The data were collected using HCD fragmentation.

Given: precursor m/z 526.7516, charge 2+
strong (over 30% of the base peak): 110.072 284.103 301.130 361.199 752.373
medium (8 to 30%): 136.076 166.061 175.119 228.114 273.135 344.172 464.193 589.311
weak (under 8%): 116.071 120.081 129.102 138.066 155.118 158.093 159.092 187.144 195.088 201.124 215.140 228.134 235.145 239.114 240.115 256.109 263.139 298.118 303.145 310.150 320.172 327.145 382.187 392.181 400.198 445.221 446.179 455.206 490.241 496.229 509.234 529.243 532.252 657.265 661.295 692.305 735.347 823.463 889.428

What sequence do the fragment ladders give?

Converting the precursor at m/z 526.7516 (2+) to neutral mass gives 1051.489 Da.

y ions read from the C-terminal end; the starting point is water plus a proton (19.018):
y1 175.119: +156.101 = R
y2 361.199: +186.080 = W
y3 490.241: +129.042 = E
y4 589.311: +99.070 = V
y5 752.373: +163.062 = Y
y6 889.428: +137.055 = H
From the final y ion to the whole peptide (MH+): 163.07 = Y

Reading from the N-terminal end, the b series starts at a proton (1.007):
b2 301.130: +300.123 = a gap that may be H + Y, or N + W (this step gives no order)
b3 464.193: +163.063 = Y
b5 692.305: +228.112 = a gap that may be D + L/I, or E + V, or M + P (this step gives no order)
MH+ less water exceeds the last b ion by 342.18, corresponding to a gap that may be R + W (this step gives no order)

The assignment is YHYVEWR, and calculation gives its mass as 1051.488 Da.

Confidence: 0.99
Annotation: H immonium = 110.072, Y immonium = 136.076, y1-NH3+ = 158.093, W immonium = 159.092, y1+ = 175.119, internal YV-CO = 235.145, internal YV = 263.139, a2+ = 273.135, b2+ = 301.130, y2-NH3+ = 344.172, y2+ = 361.199, internal YVE = 392.181, internal HYV = 400.198, y6++ = 445.221, b3-H2O+ = 446.179, b3+ = 464.193, y3+ = 490.241, internal HYVE = 529.243, y4+ = 589.311, b5+ = 692.305, y5-NH3+ = 735.347, y5+ = 752.373, y6+ = 889.428